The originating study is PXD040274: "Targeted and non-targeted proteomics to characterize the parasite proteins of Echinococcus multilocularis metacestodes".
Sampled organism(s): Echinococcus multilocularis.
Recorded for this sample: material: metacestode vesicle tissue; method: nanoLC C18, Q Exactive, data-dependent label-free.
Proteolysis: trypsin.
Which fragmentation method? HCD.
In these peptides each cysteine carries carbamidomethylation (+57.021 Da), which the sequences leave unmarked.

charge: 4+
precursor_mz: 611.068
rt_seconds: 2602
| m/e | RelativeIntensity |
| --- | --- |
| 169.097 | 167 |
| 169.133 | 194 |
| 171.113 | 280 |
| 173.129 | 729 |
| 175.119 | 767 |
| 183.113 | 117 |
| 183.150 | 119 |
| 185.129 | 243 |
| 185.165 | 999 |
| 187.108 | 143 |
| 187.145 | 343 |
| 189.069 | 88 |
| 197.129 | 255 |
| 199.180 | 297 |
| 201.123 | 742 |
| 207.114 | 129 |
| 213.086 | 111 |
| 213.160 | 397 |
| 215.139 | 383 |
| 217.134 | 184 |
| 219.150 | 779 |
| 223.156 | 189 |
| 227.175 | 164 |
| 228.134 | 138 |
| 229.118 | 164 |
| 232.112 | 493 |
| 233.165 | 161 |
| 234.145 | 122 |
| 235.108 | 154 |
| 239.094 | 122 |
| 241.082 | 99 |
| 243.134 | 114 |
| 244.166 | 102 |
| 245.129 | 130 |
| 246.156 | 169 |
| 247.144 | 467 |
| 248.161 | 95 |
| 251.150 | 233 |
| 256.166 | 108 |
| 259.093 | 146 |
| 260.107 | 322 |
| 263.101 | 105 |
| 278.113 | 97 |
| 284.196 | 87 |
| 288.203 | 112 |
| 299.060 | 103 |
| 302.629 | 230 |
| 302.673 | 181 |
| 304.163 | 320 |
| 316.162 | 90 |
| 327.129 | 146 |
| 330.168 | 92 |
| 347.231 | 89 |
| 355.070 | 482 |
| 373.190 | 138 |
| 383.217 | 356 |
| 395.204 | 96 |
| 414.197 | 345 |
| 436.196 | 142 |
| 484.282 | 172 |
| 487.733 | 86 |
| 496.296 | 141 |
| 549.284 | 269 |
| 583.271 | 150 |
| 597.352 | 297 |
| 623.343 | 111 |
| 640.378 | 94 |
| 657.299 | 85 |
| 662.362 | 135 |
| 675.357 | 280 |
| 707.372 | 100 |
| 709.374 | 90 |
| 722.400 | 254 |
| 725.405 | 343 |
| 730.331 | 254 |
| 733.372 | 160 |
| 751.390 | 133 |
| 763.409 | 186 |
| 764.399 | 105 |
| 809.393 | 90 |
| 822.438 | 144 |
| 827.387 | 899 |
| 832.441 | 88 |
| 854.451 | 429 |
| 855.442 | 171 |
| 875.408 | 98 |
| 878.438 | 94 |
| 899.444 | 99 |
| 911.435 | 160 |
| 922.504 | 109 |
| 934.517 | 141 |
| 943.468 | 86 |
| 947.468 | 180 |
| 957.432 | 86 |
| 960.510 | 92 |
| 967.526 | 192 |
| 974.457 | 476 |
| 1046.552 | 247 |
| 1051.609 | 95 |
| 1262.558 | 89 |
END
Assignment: VLTVGHFFSVEEELEQTIHAR 90%
Modified residues: none
Theoretical neutral mass: 2440.2387 Da
Taxon: Echinococcus multilocularis
Observed mass: 2440.243 Da
Marked peaks:
- y1, 175.119
- a2, 185.165
- b2, 213.160
- y2, 246.156
- y3, 383.217
- y4, 496.296
- y5, 597.352
- y6, 725.405
- y7, 854.451
- y8, 967.526